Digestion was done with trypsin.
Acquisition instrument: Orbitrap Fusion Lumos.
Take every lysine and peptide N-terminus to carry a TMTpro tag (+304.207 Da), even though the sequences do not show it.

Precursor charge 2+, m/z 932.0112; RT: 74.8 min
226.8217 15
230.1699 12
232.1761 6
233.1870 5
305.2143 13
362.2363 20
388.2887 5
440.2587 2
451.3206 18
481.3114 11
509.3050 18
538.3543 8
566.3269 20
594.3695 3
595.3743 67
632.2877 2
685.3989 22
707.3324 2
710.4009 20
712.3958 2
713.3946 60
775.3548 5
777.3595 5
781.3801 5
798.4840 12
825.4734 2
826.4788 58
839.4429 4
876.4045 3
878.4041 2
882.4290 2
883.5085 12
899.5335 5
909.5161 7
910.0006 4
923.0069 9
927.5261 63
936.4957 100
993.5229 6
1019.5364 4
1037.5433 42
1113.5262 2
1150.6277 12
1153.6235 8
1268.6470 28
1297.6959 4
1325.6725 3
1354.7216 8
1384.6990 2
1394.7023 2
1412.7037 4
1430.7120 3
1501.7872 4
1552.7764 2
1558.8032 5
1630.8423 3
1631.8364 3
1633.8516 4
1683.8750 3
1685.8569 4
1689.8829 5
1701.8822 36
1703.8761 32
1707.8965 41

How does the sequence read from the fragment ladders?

Precursor record: m/z 932.0112 | charge 2+ | neutral mass 1862.008 Da.

y-ion series, C-terminus onward, starting at 19.018 (water plus a proton):
y1 451.3206: +432.3028 = K(+304.21)
y2 538.3543: +87.0337 = S
y3 595.3743: +57.0200 = G
y4 710.4009: +115.0266 = D
y5 839.4429: +129.0420 = E
y6 936.4957: +97.0528 = P
y7 1037.5433: +101.0476 = T
y8 1150.6277: +113.0844 = L/I
y9 1297.6959: +147.0682 = F
y10 1354.7216: +57.0257 = G
y11 1501.7872: +147.0656 = F
Last y ion to MH+: 361.23 = G with the terminal +304.21

b-ion ladder, read starting at the N-terminus, from a single proton (1.007):
b1 362.2363: +361.2290 = G with the terminal +304.21
b2 509.3050: +147.0687 = F
b3 566.3269: +57.0219 = G
b4 713.3946: +147.0677 = F
b5 826.4788: +113.0842 = L/I
b6 927.5261: +101.0473 = T
b8 1153.6235: +226.0974 = a gap, perhaps E + P
b9 1268.6470: +115.0235 = D
b10 1325.6725: +57.0255 = G
b11 1412.7037: +87.0312 = S
Spacing between the final b ion and MH+ minus water: 432.30 = K(+304.21)

Match = GFGFITPEDGSK, mass (calc.) = 1862.007 Da. The masses do not tell L from I, so that choice is not read from the ladders.

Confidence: near certain
Assigned peaks: 305.2143 -> whole tag, 362.2363 -> b1, 451.3206 -> y1, 481.3114 -> a2, 509.3050 -> b2, 538.3543 -> y2, 566.3269 -> b3, 595.3743 -> y3, 685.3989 -> a4, 710.4009 -> y4, 713.3946 -> b4, 798.4840 -> a5, 826.4788 -> b5, 839.4429 -> y5, 899.5335 -> a6, 909.5161 -> b6-H2O, 923.0069 -> p-H2O^2, 927.5261 -> b6, 936.4957 -> y6, 1019.5364 -> y7-H2O, 1037.5433 -> y7, 1150.6277 -> y8, 1153.6235 -> b8, 1268.6470 -> b9, 1297.6959 -> y9, 1325.6725 -> b10, 1354.7216 -> y10, 1384.6990 -> a11, 1394.7023 -> b11-H2O, 1412.7037 -> b11, 1501.7872 -> y11